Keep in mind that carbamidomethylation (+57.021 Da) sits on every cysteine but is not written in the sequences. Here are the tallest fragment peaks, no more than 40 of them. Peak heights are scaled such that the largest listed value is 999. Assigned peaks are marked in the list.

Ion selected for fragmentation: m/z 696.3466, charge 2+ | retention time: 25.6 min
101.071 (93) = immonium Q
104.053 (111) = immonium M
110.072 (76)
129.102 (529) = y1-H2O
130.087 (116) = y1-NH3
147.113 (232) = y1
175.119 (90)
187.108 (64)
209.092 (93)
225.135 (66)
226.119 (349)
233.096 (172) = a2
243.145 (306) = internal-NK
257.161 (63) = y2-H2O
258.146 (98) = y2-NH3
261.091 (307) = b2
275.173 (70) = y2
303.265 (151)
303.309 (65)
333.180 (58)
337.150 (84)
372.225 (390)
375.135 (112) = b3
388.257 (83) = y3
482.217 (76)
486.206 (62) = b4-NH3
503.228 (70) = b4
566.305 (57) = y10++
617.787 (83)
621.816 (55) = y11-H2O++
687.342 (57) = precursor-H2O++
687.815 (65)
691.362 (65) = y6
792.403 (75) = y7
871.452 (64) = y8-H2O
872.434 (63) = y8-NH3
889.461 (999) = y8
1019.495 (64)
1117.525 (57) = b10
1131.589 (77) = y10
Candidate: MENKPTSSELQK
Estimated probability: 99%
Lower-ranked matches: nothing close
Precursor mass error: +1.7 ppm
Share of listed intensity explained: 69%
Bonds covered: 8 of 11
Order not fixed by the main ion series: M1-E2, S7-E9

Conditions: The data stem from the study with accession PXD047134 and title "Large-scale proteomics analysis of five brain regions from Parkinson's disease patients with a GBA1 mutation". Sample species: Homo sapiens. Conditions of this sample: material: brain tissue; clinical group: idiopathic Parkinson's disease. The enzyme used for digestion was trypsin. Instrument: Q Exactive HF (fragmentation by HCD).